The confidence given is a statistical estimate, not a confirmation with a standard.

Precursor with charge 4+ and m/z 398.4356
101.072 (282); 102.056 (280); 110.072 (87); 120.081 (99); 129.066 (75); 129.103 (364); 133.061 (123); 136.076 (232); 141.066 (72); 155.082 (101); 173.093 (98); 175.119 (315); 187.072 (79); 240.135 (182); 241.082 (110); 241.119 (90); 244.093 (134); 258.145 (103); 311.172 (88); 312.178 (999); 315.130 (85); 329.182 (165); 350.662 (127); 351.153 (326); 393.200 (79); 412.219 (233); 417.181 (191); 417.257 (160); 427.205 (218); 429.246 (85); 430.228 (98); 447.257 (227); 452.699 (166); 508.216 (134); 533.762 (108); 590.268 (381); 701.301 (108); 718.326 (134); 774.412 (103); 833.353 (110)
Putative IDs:
1) KEATQEADQYDHR | near certain, 99%
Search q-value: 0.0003
Source protein: Tropomyosin-2-like (LOC116295717, A0A6P8I3W1)
Precursor neutral mass: 1589.713 Da
Fragment assignments:
ion	m/z
immonium Q	101.07
immonium E	102.06
immonium H	110.07
immonium Y	136.08
int AT-18	155.08
int AT	173.09
y1	175.12
int AD	187.07
b2-18	240.14
b2-17	241.12
int DQ	244.09
b2	258.15
b3-18	311.17
y2	312.18
int ADQ	315.13
b3	329.18
y5-18^2	350.66
y5-17^2	351.15
b4-18	412.22
y6^2	417.18
y3	427.21
b4	430.23
y7^2	452.70
y8-18^2	508.22
y4	590.27
y5-17	701.30
y5	718.33
y6	833.35

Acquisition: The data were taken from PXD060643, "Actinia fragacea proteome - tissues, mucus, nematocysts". Source species: Actinia fragacea. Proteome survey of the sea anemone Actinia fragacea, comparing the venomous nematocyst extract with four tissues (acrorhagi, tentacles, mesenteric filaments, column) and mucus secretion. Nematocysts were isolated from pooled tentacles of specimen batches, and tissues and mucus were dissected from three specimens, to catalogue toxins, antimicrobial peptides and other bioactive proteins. Sample details: extract: SDT buffer protein extract, trypsin digest. The protease here was trypsin. Instrument and fragmentation method: Q Exactive HF, HCD.